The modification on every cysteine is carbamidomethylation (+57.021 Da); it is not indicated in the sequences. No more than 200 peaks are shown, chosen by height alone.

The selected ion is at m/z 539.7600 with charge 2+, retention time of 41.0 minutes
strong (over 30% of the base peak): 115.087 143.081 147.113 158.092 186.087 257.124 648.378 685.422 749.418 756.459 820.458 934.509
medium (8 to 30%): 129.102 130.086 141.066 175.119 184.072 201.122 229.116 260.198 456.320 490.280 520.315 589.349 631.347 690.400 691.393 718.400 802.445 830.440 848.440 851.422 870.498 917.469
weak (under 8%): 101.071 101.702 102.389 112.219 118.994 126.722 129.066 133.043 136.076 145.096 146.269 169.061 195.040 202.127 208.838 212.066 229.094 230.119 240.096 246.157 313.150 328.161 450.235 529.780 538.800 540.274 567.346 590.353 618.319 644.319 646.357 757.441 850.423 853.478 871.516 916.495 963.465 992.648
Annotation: 175.119 [y1 +R] | 246.157 [y2 +A] | 490.280 [y4 +ML] | 589.349 [y5 +V] | 690.400 [y6 +T] | 850.423 [y7 +C] | 229.094 [b2 +NN] | 158.092 [y1-NH3] | 212.066 [b2-NH3] | 133.043 [imm(C(cam))] | 590.353 [y5 M+1]
Best match: NNCTVMLAR
Confidence: 0.90
Also possible: none
PTMs: only the fixed ones
Precursor error: -0.5 ppm
Species: Drosophila melanogaster
Measured neutral mass: 1077.505 Da
Order not shown by the fragments: M6-L7
Likely also present: AANATQM[Oxidation]LLK [z=2] - 143.081 [b2] | 147.113 [y1] | 257.124 [b3] | 260.198 [y2] | 328.161 [b4] | 520.315 [y4] | 648.378 [y5] | 749.418 [y6] | 820.458 [y7]

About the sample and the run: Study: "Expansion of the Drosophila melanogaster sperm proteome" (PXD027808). The biological material was derived from Drosophila melanogaster. Proteomic analysis of sperm isolated from seminal vesicles of Drosophila melanogaster males to expand the sperm proteome. Sperm came from 7-day-old virgin and mated males, about 300 males pooled per replicate, with two biological replicates per condition planned. Recorded for this sample: strain: w1118; material: sperm from seminal vesicles; time: 7 days old; medium: cornmeal medium. Digest: trypsin. Spectrometer: Q Exactive.